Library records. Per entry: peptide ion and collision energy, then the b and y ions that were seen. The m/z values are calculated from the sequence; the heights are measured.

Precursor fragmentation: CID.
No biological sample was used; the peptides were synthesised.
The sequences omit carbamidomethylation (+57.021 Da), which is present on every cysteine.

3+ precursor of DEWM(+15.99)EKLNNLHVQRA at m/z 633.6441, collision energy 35
610.3420 1.00 y5
473.2831 0.49 y4
734.8881 0.44 y12 2+
827.9277 0.38 y13 2+
596.8491 0.36 y10 2+
588.7531 0.26 b9 2+
374.2146 0.21 y3
305.6746 0.18 y5 2+
532.8016 0.18 y9 2+
661.3704 0.15 y11 2+
763.3588 0.15 b12 2+
476.2596 0.13 y8 2+
713.8246 0.13 b11 2+
723.4260 0.10 y6
245.0768 0.08 b2
431.1561 0.08 b3
578.1915 0.08 b4
837.4689 0.08 y7
362.2166 0.05 y6 2+
419.2381 0.05 y7 2+
645.2952 0.05 b10 2+
707.2341 0.05 b5
827.3881 0.05 b13 2+
835.3291 0.05 b6
905.4387 0.05 b14 2+
948.4131 0.05 b7
951.5119 0.05 y8
1289.5830 0.05 b10
246.1561 0.03 y2
474.7102 0.03 b7 2+
1062.4561 0.03 b8
1064.5959 0.03 y9
1176.4990 0.03 b9

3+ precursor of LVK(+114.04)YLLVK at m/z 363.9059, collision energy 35
439.2789 1.00 y6 2+
488.8131 0.23 y7 2+
472.3493 0.21 y4
213.1598 0.18 b2
228.1525 0.12 b3 2+
147.1128 0.11 y1
246.1812 0.10 y2
309.6841 0.10 b4 2+
359.2653 0.10 y3
180.1363 0.05 y3 2+
618.3610 0.05 b4
635.4127 0.05 y5
236.6783 0.04 y4 2+
318.2100 0.04 y5 2+
422.7682 0.04 b6 2+
731.4450 0.04 b5
455.2976 0.02 b3
844.5291 0.01 b6

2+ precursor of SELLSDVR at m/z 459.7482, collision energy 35
702.4145 1.00 y6
476.2463 0.83 y4
589.3304 0.72 y5
217.0819 0.66 b2
330.1660 0.53 b3
443.2500 0.46 b4
274.1874 0.28 y2
389.2143 0.15 y3
351.7109 0.13 y6 2+
645.3090 0.12 b6
530.2820 0.07 b5
416.2322 0.03 y7 2+
175.1190 0.02 y1
744.3774 0.02 b7

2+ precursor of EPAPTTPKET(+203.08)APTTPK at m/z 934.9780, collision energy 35
870.4567 1.00 y15 2+
786.4118 0.59 y13 2+
1272.6682 0.31 y10
822.4356 0.28 b8
543.3137 0.22 y5
918.4778 0.08 y7
1423.6951 0.06 b12
1571.8163 0.06 y13
614.3508 0.04 y6
1047.5205 0.04 y8
1625.7905 0.04 b14
597.2878 0.03 b6
1373.7158 0.03 y11
345.2133 0.02 y3
628.3063 0.02 b10 2+
636.8377 0.02 y10 2+
687.3616 0.02 y11 2+
737.8854 0.02 y12 2+
694.3406 0.01 b7
951.4782 0.01 b9
1524.7428 0.01 b13